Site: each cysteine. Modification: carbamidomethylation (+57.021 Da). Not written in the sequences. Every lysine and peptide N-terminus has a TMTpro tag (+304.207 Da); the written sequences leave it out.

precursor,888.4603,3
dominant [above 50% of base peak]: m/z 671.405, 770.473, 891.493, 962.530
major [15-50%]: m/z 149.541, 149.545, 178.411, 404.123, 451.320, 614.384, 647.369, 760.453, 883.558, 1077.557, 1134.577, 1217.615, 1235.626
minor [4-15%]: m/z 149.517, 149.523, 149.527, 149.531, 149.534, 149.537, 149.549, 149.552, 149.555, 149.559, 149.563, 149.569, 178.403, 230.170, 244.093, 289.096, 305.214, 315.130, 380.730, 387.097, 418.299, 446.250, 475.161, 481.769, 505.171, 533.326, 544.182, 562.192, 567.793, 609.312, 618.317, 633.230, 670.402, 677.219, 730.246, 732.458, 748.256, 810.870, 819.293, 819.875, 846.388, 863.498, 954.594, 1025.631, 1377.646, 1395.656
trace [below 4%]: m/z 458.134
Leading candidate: IDNLMADGTCQDAAIVGYK (confidence 0.99)
Calculated mass: 2662.3592 Da | Species: Homo sapiens | Measured neutral mass: 2662.359 Da | Specificity: one end was not made by the enzyme
Matched peaks: 671.41 y3, 770.47 y4, 891.49 b5, 962.53 b6, 760.45 b4, 1077.56 b7, 451.32 y1, 1235.63 b9, 614.38 y2, 404.12 CQD internal, 883.56 y5, 647.37 b3, 1134.58 b8, 1217.62 b9-H2O, 954.59 y6, 1395.66 b10, 289.10 CQ internal, 533.33 b2, 418.30 b1, 732.46 a4, 475.16 CQDA internal, 244.09 QD internal, 315.13 QDA internal, 505.17 TCQD internal, 1025.63 y7, 863.50 a5, 305.21 intact tag, 1377.65 b10-H2O

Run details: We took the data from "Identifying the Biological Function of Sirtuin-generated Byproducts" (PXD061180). Species of origin: Homo sapiens. Experimental condition: strain: HCT116; material: cell lysate; extract: soluble fraction after 48-58 °C heat gradient; multiplexed treatments: water control, O-acetyl-ADP-ribose, ADP-ribose, nicotinamide, NAD, AMP (1 mM each). Peptides were produced with trypsin as the protease. Fragmentation: HCD; instrument: Orbitrap Fusion Lumos.